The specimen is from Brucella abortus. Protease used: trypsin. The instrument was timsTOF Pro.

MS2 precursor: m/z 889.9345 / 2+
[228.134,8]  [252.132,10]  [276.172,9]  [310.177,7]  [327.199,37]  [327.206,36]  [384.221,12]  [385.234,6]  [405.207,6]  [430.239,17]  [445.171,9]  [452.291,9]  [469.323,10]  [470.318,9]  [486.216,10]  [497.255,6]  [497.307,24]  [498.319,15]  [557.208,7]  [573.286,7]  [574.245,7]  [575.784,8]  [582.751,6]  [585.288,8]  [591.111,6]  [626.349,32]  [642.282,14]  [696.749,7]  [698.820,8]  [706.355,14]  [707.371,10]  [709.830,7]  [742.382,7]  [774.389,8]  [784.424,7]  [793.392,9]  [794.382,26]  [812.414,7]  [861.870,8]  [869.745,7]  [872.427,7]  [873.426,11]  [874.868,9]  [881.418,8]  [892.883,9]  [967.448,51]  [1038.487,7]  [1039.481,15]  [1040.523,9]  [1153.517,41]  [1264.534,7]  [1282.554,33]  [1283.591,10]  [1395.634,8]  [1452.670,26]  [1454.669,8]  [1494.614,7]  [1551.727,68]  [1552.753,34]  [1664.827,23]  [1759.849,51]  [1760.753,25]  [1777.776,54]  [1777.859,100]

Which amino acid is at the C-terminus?
Arginine (R)

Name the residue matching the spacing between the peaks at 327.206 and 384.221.
Measured gap 57.015 versus residue mass 57.021: a match to glycine (G).

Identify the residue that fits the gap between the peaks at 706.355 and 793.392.
A gap of 87.037 fits serine (S), residue mass 87.032.

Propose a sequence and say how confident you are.
NLVGIEDASSSEFGPTR, 99%

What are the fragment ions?
228.134 b2, 276.172 y2, 310.177 b3-NH3, 327.206 b3, 384.221 b4, 430.239 y4, 497.307 b5, 626.349 b6, 706.355 y6, 784.424 a8, 793.392 y7, 812.414 b8, 881.418 precursor-NH3 2+, 967.448 y9, 1038.487 y10, 1153.517 y11, 1264.534 y12-H2O, 1282.554 y12, 1395.634 y13, 1452.670 y14, 1551.727 y15, 1664.827 y16

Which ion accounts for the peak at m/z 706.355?
The ion y6 accounts for m/z 706.355: the last 6 residues (EFGPTR), charge 1+.

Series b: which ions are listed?
b2, b3, b4, b5, b6 and b8.

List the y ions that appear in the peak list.
y2, y4, y6, y7, y9, y10, y11, y12, y13, y14, y15 and y16.

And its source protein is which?
CTP synthase (pyrG, Q57D05), residues 393 to 409.